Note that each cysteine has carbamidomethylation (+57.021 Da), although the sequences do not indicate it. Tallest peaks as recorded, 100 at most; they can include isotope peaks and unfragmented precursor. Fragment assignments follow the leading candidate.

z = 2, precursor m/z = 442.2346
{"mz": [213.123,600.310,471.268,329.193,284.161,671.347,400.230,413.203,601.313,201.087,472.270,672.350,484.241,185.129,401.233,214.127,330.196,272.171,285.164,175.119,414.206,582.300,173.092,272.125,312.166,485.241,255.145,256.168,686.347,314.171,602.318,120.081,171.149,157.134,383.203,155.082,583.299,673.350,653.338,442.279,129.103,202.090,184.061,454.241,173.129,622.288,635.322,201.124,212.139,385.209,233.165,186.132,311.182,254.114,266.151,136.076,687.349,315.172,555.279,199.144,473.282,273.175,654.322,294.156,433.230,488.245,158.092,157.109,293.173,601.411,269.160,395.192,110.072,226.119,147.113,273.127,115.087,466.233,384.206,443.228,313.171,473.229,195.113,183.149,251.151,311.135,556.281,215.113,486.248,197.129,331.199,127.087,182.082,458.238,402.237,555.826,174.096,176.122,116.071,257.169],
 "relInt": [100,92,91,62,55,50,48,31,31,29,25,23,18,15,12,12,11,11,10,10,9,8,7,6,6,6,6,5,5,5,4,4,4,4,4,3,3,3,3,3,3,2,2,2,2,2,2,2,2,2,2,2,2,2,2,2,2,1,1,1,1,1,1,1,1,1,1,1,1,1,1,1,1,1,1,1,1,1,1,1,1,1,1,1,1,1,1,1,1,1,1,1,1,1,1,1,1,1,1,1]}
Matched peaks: 175.12: y1; 272.17: y2; 329.19: y3; 400.23: y4; 471.27: y5; 600.31: y6; 671.35: y7; 213.12: b2; 284.16: b3; 413.20: b4; 484.24: b5; 555.28: b6; 157.11: y1-H2O; 158.09: y1-NH3; 255.15: y2-NH3; 311.18: y3-H2O; 312.17: y3-NH3; 383.20: y4-NH3; 454.24: y5-NH3; 582.30: y6-H2O; 653.34: y7-H2O; 654.32: y7-NH3; 195.11: b2-H2O; 266.15: b3-H2O; 395.19: b4-H2O; 466.23: b5-H2O; 185.13: a2; 256.17: a3; 385.21: a4; 433.23: prec-H2O^2+; 127.09: int. GP-CO; 155.08: int. GP; 173.09: int. AE-CO; 201.09: int. AE; 226.12: int. AGP; 254.11: int. AEA-H2O; 272.13: int. AEA; 314.17: int. LAE; 174.10: int. AE-CO 13C; 176.12: y1 13C; 186.13: a2 13C; 202.09: int. AE 13C; 214.13: b2 13C; 257.17: a3 13C; 273.13: int. AEA 13C; 273.18: y2 13C; 285.16: b3 13C; 313.17: y3-NH3 13C; 315.17: int. LAE 13C; 330.20: y3 13C; 331.20: y3 13C2; 384.21: y4-NH3 13C; 401.23: y4 13C; 402.24: y4 13C2; 414.21: b4 13C; 472.27: y5 13C; 485.24: b5 13C; 486.25: b5 13C2; 556.28: b6 13C; 583.30: y6-H2O 13C; 601.31: y6 13C; 602.32: y6 13C2; 672.35: y7 13C; 673.35: y7 13C2
ID: (ac)-GLAEAAGPR, probability 0.99
Mods: acetylation on the N-terminus | Chemical formula: C37H62N12O13 | Precursor mass error: -1.5 ppm | Explained intensity: 94% | Cleavages seen: 7 of 8

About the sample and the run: The sample derives from Homo sapiens. Protease: trypsin. Peptide fragmentation: HCD.